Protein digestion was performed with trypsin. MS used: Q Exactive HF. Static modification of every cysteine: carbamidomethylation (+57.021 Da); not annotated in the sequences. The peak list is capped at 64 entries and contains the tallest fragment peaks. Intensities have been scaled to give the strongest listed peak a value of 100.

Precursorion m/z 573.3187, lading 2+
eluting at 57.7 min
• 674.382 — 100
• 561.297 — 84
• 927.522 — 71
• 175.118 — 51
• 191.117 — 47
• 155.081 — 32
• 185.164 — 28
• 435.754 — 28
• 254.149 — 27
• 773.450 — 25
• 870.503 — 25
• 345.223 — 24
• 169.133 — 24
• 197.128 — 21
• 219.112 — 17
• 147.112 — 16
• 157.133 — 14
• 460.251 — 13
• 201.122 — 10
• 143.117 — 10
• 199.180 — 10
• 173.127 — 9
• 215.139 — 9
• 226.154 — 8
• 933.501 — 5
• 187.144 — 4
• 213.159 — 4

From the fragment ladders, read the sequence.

Precursor record: m/z 573.3187 | charge 2+ | neutral mass 1144.623 Da.

y ladder (C-terminus first), start = water + proton (19.018):
y1 175.118: +156.100 = R
y3 345.223: +170.105 = maybe A + V, or G + L/I; order not shown
y4 460.251: +115.028 = D
y5 561.297: +101.046 = T
y6 674.382: +113.085 = L/I
y7 773.450: +99.068 = V
y8 870.503: +97.053 = P
y9 927.522: +57.019 = G
From the end of the y ladder to the whole peptide (MH+): 218.11 = maybe A + F; order not shown

Together the steps give {218.11}GPVLTD{170.105}R, with each open stretch written as its mass. L is written for L/I.

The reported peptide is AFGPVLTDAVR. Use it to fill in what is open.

AF weighs 218.106, for the gap of 218.11.
AV weighs 170.106, for the gap of 170.105.
Its calculated mass is 1144.624 Da, and the precursor gives 1144.623.

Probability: 0.99
Explained peaks: y_1 at 175.118, y_3 at 345.223, y_4 at 460.251, y_5 at 561.297, y_6 at 674.382, y_7 at 773.450, y_8 at 870.503, y_8^2 at 435.754, y_9 at 927.522, b_2 at 219.112, a_2 at 191.117, internal-GP at 155.081, internal-PV-CO at 169.133, internal-VL-CO at 185.164, internal-LT-CO at 187.144, internal-PV at 197.128, internal-VL at 213.159, internal-LT at 215.139, internal-GPV at 254.149